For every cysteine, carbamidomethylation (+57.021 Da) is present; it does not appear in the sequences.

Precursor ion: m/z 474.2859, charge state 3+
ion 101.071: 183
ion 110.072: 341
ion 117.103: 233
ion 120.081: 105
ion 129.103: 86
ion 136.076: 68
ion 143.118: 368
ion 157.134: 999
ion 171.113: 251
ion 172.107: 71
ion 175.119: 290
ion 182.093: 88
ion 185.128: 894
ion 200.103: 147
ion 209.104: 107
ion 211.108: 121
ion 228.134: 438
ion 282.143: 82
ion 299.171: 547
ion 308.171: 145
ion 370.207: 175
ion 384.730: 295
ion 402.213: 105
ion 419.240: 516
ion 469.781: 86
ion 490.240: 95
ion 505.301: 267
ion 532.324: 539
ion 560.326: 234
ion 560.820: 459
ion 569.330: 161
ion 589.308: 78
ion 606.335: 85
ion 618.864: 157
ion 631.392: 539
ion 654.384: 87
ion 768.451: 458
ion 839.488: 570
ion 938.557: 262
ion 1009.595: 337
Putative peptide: LAVQAVAHVLPFR
Match probability: 0.99
Alternative assignments: none
Modified residues: none
Mass error: +0.6 ppm
Explained intensity: 89%
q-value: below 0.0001
Organism: Myxococcus xanthus
Precursor neutral mass: 1419.836 Da
Order not shown by the fragments: P11-F12
Matched peaks: 101.071 (immonium Q), 110.072 (immonium H), 120.081 (immonium F), 143.118 (AV-CO internal), 157.134 (a2), 171.113 (AV internal), 172.107 (QA-CO internal), 175.119 (y1), 185.128 (b2), 200.103 (QA internal), 209.104 (AH internal), 228.134 (VQ internal), 299.171 (AVQ internal), 308.171 (VAH internal), 370.207 (AVQA internal), 384.730 (y6++), 402.213 (y3-NH3), 419.240 (y3), 469.781 (y8++), 505.301 (y9++), 532.324 (y4), 560.820 (y10-NH3++), 569.330 (y10++), 618.864 (y11++), 631.392 (y5), 654.384 (y12++), 768.451 (y6), 839.488 (y7), 938.557 (y8), 1009.595 (y9)

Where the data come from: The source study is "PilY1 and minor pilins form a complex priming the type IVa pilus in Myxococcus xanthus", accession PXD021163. The specimen is from Myxococcus xanthus DK 1622. The enzyme used for digestion was trypsin. Acquisition instrument: Q Exactive.